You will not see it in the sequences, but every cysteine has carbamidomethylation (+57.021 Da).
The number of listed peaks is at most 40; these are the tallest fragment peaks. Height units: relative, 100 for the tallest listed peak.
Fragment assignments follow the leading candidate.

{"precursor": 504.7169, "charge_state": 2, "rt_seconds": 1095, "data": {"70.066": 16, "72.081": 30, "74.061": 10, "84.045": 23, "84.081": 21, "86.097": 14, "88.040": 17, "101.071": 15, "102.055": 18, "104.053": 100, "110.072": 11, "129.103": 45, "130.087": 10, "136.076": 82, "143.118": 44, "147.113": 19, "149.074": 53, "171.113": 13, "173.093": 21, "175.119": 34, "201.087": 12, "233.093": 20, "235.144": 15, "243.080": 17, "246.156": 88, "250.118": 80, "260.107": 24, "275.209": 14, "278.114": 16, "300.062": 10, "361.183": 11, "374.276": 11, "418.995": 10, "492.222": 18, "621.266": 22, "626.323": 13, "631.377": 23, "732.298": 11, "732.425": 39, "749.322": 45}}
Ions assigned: imm E-18 = 84.045, imm D = 88.040, imm Q = 101.071, imm E = 102.055, imm M = 104.053, y1 = 175.119, b2-17 = 243.080, y2 = 246.156, b2 = 260.107, y3 = 361.183, y4 = 492.222, y5 = 621.266, y6-17 = 732.298, y6 = 749.322
First choice: MQQEMDAR
Assignment confidence: confident, 99%
Modifications: none
Molecular formula: C38H65N13O15S2
Calculated mass: 1007.4165 Da
Error: +2.8 ppm
Share of listed intensity explained: 40%
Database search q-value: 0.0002
Precursor neutral mass: 1007.419 Da

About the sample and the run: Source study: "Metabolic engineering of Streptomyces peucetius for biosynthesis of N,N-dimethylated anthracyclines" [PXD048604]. Sample source (organism): Streptomyces peucetius subsp. caesius. Digested with trypsin. The instrument in this experiment was Q Exactive HF; ions were fragmented by HCD.